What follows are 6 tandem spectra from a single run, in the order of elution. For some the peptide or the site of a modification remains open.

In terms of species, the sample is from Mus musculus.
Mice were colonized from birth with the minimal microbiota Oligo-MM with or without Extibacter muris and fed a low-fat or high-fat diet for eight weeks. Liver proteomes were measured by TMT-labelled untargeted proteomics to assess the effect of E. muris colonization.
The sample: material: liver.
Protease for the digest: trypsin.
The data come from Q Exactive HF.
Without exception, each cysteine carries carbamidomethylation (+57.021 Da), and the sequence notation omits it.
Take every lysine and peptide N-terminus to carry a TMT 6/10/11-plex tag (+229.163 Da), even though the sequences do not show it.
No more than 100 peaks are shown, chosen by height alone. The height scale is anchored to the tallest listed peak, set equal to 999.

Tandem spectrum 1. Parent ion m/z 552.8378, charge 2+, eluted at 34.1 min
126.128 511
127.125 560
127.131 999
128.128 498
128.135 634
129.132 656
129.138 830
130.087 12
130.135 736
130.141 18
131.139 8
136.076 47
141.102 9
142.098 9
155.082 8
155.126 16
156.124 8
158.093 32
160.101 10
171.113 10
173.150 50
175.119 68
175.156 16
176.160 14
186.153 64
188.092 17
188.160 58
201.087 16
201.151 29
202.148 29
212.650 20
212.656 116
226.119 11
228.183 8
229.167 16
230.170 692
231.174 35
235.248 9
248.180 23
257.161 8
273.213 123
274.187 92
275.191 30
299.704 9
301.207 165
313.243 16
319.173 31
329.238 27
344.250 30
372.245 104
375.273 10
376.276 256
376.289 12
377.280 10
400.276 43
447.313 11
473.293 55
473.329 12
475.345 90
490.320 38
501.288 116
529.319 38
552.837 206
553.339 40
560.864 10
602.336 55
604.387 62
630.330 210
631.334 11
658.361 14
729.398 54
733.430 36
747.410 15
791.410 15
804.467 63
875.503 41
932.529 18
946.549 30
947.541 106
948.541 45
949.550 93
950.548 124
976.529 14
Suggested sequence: AATTRTVR [0.50]; alternatively another sequence or form [0.50]
Peak identities: 126.128 tag reporter; 127.125 tag reporter; 127.131 tag reporter; 128.128 tag reporter; 128.135 tag reporter; 129.132 tag reporter; 129.138 tag reporter; 130.135 tag reporter; 130.141 tag reporter; 131.139 tag reporter; 158.093 y1-NH3; 175.119 y1; 230.170 tag ion; 231.174 tag ion isotope; 257.161 y2-NH3; 273.213 a1; 274.187 y2; 275.191 y2 isotope; 301.207 b1; 344.250 a2; 372.245 b2; 473.293 b3; 552.837 p^2+; 553.339 p^2+ isotope; 733.430 y6; 804.467 y7

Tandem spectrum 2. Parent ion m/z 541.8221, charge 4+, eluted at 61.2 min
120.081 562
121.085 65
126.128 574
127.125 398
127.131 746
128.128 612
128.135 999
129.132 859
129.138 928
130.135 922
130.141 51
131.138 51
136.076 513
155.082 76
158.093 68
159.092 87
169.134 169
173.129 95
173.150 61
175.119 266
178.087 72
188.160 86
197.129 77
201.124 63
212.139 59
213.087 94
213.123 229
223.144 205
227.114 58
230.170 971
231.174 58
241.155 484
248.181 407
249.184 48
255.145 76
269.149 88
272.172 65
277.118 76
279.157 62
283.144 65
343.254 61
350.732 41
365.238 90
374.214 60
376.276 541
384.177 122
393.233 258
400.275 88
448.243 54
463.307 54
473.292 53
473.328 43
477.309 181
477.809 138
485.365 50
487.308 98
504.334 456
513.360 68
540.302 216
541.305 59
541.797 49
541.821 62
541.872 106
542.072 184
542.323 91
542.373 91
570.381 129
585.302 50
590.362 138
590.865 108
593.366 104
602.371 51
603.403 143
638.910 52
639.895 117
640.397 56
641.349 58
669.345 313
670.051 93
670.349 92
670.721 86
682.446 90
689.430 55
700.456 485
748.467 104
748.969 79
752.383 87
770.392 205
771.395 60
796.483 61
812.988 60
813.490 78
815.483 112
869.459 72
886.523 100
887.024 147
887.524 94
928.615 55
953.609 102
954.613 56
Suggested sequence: YFETVVSRPGLGKPR [0.99]
Share of listed intensity explained: 64%
Backbone bonds with an ion: 9 of 14
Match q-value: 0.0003
Order not fixed by the main ion series: V6-R8, P9-G10, L11-K13
Peak identities: 120.081 F immonium; 121.085 F immonium isotope; 126.128 tag reporter; 127.125 tag reporter; 127.131 tag reporter; 128.128 tag reporter; 128.135 tag reporter; 129.132 tag reporter; 129.138 tag reporter; 130.135 tag reporter; 130.141 tag reporter; 131.138 tag reporter; 136.076 Y immonium; 158.093 y1-NH3; 175.119 y1; 230.170 tag ion; 231.174 tag ion isotope; 255.145 y2-NH3; 272.172 y2; 365.238 a1; 393.233 b1; 400.275 y5^2+; 477.309 y7^2+; 477.809 y7^2+ isotope; 541.821 p^4+; 590.362 y9-NH3^2+; 590.865 y9-NH3^2+ isotope; 639.895 y10-NH3^2+; 640.397 y10-NH3^2+ isotope; 641.349 a3; 669.345 b3; 670.349 b3 isotope; 682.446 PGLGK internal; 689.430 y11-NH3^2+; 748.467 y12^2+; 748.969 y12^2+ isotope; 752.383 b4-H2O; 770.392 b4; 771.395 b4 isotope; 812.988 y13^2+; 813.490 y13^2+ isotope; 869.459 b5; 886.523 y14^2+; 887.024 y14^2+ isotope; 887.524 y14^2+ 2nd isotope; 953.609 y7; 954.613 y7 isotope

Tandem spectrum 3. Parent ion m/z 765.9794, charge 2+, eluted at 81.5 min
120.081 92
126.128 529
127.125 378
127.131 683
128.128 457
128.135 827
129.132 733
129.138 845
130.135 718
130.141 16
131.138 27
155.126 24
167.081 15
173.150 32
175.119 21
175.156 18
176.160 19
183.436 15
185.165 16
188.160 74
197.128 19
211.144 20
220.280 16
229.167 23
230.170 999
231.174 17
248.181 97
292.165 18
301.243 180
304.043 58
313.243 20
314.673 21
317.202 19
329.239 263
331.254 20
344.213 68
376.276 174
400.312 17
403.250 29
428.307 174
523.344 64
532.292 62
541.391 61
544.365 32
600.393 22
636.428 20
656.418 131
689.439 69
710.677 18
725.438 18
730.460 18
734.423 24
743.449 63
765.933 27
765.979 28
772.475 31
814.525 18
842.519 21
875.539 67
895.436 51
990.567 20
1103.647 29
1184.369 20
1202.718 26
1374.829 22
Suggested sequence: VVLDSVKLEA [0.95]
Share of listed intensity explained: 85%
Backbone bonds with an ion: 7 of 9
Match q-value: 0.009
Order not fixed by the main ion series: L8-A10
Peak identities: 126.128 tag reporter; 127.125 tag reporter; 127.131 tag reporter; 128.128 tag reporter; 128.135 tag reporter; 129.132 tag reporter; 129.138 tag reporter; 130.135 tag reporter; 130.141 tag reporter; 131.138 tag reporter; 230.170 tag ion; 231.174 tag ion isotope; 301.243 a1; 329.239 b1; 400.312 a2; 428.307 b2; 541.391 b3; 544.365 SVK internal; 600.393 b7^2+; 656.418 b4; 689.439 y4; 725.438 b5-H2O; 743.449 b5; 765.979 p^2+; 814.525 a6; 842.519 b6; 875.539 y6; 990.567 y7; 1103.647 y8; 1202.718 y9

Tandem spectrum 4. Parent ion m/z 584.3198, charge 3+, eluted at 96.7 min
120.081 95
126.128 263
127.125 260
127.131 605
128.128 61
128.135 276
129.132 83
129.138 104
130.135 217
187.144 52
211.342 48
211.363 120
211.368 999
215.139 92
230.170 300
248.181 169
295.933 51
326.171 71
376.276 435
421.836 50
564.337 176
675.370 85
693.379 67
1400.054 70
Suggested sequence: not identified

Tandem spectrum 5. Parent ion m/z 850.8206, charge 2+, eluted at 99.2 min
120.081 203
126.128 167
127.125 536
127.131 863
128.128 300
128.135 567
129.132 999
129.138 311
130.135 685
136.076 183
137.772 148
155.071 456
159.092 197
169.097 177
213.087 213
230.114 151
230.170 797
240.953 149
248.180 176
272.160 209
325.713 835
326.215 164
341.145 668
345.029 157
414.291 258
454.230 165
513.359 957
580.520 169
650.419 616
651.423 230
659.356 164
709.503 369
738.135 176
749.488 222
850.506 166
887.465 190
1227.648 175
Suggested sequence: no peptide assigned

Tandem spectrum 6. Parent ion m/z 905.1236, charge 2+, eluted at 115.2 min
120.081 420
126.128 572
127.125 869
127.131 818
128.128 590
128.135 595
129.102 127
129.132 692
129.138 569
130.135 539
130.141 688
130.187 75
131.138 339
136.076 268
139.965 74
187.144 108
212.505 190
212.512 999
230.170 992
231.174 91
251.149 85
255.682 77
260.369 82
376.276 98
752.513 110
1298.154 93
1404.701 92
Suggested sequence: no peptide assigned